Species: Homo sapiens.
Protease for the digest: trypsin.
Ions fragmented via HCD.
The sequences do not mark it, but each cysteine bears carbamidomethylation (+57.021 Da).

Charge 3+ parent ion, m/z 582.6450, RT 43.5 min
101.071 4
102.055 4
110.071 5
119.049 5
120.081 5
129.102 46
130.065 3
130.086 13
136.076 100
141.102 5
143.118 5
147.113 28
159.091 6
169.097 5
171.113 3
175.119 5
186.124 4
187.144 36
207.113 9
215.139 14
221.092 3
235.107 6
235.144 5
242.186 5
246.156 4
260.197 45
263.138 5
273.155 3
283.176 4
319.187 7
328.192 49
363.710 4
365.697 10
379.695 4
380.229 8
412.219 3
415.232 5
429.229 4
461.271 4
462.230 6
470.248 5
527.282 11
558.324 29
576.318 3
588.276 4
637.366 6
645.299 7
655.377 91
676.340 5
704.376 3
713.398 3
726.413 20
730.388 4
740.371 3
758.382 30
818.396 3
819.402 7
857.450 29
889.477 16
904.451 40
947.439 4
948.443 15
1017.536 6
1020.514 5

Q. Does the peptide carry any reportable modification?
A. Modifications to report: none.

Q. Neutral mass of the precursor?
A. 1744.913 Da. Working: subtract the proton mass 1.00728 from the m/z, then multiply by 3.

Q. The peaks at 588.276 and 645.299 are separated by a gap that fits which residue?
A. The observed gap, 57.023, agrees with the residue mass of glycine (G), 57.021.

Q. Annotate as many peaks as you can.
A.
Imm-Y	136.08
y6	655.38
y6^2	328.19
y1-H2O	129.10
b7	758.38
b8	857.45
y5	558.32
y1	147.11
y7	726.41
y8	889.48
y1-NH3	130.09
internal YA-CO	207.11
internal PPGK	380.23
b6	645.30
y6-H2O^2	319.19
y6-H2O	637.37
internal YA	235.11
Imm-W	159.09
internal VY-CO	235.14
internal AP-CO	141.10
internal VY	263.14
internal GL-CO	143.12
b9	1020.51
internal AP	169.10
internal PGK	283.18
internal GK	186.12
y7^2	363.71
Imm-E	102.06
b5	588.28
b8^2	429.23
b7^2	379.70
y4	461.27
a7	730.39
internal PGKE	412.22
internal GL	171.11
b7-H2O	740.37
b3	273.16

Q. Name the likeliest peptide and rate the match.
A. SGKWEGLVYAPPGKEK (confidence 99%)

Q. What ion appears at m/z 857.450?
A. Peak m/z 857.450 -> b8: the first 8 residues (SGKWEGLV), charge 1+.

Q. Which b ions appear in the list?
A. b3, b5, b6, b7, b8 and b9.

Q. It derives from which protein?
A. Thyroid hormone receptor-associated protein 3 (THRAP3, Q9Y2W1), residues 468 to 483.